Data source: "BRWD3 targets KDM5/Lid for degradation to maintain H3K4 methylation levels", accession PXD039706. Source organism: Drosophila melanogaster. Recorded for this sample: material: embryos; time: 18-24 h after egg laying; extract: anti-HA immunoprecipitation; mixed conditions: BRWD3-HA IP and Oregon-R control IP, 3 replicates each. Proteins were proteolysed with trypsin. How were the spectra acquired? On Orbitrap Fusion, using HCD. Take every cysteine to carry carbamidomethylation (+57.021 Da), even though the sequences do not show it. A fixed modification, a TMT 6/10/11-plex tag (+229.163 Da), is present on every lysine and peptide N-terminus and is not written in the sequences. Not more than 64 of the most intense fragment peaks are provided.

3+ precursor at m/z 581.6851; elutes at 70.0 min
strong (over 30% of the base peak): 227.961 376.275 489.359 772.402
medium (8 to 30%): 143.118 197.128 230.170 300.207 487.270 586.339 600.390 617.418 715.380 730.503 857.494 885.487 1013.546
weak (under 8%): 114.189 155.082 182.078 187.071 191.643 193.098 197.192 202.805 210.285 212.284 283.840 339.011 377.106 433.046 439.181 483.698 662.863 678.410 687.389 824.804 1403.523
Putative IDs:
#1 QEVEGLQLQLK	0.99
PTMs: only the fixed ones
Chemical formula: C72[13C]8H137N17[15N]2O23
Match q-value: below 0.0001
Source protein: Spindle assembly abnormal 4 (Sas-4, Q9VI72)
Location: 534-544
Neutral mass: 1742.033 Da
Residues the ladder does not order: Q1-E2
Labelled peaks:
* 376.275 = y1+
* 489.359 = y2+
* 617.418 = y3+
* 730.503 = y4+
* 487.270 = b2+
* 586.339 = b3+
* 715.380 = b4+
* 772.402 = b5+
* 885.487 = b6+
* 1013.546 = b7+
* 600.390 = y3-NH3+
* 687.389 = a4+
* 857.494 = a6+
* 187.071 = internal-EG
* 230.170 = tag ion